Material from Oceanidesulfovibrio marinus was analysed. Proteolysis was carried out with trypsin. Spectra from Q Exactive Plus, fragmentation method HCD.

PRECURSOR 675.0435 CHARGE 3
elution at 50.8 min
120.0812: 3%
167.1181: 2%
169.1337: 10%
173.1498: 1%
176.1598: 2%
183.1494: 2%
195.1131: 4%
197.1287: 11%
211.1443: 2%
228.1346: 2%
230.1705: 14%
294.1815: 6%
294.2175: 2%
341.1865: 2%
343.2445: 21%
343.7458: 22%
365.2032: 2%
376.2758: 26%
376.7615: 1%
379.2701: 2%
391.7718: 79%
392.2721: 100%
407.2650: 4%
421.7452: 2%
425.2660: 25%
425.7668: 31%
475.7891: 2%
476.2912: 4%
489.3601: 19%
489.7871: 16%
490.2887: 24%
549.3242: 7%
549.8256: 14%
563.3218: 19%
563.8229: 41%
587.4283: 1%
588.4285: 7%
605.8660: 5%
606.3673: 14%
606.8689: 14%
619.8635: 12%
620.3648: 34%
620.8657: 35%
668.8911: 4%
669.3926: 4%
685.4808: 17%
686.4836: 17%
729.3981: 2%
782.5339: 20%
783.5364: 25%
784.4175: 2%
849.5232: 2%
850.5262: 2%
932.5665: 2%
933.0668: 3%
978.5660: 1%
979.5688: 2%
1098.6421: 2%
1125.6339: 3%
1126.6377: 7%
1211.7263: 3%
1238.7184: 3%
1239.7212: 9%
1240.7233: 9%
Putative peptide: [+229.1629]-DIAEALNLAVGTVQSHR
Posterior probability: 0.60
Close rivals: something else (confidence 0.40)
Measured neutral mass: 2022.109 Da
What each peak is: [(230.17, "intact tag"), (729.40, "b5"), (784.42, "y7"), (1211.73, "a10"), (1239.72, "b10"), (1240.72, "b10+i")]
Probable co-eluting peptide: [+229.1629]-K[+229.1629]FDEFLPPVIK[+229.1629], charge 3, m/z 674.09; its peaks: y1 376.28, y2 489.36, y3 588.43, y4 685.48, y5 782.53, b3 849.52, b4 978.57, b5 1125.63, b6 1238.72